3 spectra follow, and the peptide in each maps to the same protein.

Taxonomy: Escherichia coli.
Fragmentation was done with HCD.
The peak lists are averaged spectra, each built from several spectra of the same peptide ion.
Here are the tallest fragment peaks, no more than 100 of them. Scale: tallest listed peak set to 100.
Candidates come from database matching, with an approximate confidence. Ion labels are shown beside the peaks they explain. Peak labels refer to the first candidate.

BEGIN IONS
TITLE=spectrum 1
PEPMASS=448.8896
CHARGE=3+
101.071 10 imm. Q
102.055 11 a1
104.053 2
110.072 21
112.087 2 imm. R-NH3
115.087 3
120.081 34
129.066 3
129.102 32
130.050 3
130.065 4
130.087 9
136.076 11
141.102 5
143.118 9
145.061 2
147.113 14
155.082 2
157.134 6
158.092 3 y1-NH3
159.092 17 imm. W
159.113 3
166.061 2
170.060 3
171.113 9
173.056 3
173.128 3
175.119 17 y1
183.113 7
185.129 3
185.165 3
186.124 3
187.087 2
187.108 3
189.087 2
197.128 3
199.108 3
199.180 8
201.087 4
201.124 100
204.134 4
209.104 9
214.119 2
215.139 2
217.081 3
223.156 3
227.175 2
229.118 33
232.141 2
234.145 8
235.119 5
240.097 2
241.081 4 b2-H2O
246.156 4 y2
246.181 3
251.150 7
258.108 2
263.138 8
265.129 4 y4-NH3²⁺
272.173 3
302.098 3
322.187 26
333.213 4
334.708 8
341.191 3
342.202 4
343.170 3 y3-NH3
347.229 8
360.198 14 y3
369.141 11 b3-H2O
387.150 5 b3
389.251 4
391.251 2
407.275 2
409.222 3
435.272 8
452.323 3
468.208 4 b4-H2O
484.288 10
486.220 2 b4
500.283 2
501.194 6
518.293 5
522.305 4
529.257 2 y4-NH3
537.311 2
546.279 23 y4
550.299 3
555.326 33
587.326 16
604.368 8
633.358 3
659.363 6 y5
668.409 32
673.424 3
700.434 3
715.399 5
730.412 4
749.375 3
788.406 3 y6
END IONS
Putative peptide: EEQVAEIWNAR (confidence 99%)

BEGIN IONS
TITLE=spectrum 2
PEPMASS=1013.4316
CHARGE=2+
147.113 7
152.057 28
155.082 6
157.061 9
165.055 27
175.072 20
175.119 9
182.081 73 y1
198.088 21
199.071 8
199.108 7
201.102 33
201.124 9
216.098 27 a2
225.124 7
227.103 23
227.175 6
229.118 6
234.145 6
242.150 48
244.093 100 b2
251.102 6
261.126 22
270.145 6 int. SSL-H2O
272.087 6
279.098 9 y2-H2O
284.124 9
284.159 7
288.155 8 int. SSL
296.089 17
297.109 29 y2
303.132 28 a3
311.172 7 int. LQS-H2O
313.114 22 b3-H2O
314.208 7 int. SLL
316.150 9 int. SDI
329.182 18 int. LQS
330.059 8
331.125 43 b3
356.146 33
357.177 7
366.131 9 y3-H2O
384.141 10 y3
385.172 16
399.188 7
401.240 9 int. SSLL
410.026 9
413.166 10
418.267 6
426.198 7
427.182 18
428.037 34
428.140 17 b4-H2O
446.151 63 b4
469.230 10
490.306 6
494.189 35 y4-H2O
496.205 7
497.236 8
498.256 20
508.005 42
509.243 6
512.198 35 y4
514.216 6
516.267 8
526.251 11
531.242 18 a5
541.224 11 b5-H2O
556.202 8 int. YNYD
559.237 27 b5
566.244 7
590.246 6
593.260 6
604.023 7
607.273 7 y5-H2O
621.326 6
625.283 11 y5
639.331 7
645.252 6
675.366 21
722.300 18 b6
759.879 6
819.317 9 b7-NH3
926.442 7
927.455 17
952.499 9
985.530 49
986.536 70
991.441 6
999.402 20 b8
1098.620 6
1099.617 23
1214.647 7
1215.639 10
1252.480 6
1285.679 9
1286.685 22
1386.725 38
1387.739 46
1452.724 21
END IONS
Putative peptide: DQSDIYNYDSSLLQSDY (confidence 99%)

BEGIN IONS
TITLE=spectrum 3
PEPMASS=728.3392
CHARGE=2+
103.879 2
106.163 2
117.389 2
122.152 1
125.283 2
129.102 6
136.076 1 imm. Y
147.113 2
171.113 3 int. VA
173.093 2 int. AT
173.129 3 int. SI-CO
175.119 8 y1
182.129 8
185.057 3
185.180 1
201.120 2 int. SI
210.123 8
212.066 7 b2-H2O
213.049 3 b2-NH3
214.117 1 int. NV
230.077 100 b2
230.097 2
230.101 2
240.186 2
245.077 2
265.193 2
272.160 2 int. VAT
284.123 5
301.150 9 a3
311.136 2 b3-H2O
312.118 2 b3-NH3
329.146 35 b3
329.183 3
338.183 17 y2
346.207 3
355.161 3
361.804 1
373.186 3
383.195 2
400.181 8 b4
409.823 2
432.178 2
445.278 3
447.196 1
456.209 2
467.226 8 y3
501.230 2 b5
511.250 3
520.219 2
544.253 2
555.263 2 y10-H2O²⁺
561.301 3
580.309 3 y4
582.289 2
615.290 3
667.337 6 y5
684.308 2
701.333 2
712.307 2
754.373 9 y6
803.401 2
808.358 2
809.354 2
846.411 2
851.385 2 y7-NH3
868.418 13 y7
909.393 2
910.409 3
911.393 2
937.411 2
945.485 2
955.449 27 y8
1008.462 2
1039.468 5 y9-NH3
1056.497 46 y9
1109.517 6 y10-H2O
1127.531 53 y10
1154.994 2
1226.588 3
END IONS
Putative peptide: DNVATSNSSIEYR (confidence 99%)

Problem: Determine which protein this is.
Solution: LPS-assembly protein LptD (lptD, P31554).

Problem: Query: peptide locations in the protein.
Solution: EEQVAEIWNAR (192-202), DQSDIYNYDSSLLQSDY (521-537), DNVATSNSSIEYR (633-645).

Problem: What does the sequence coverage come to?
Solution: Coverage = 41/784 residues = 5%.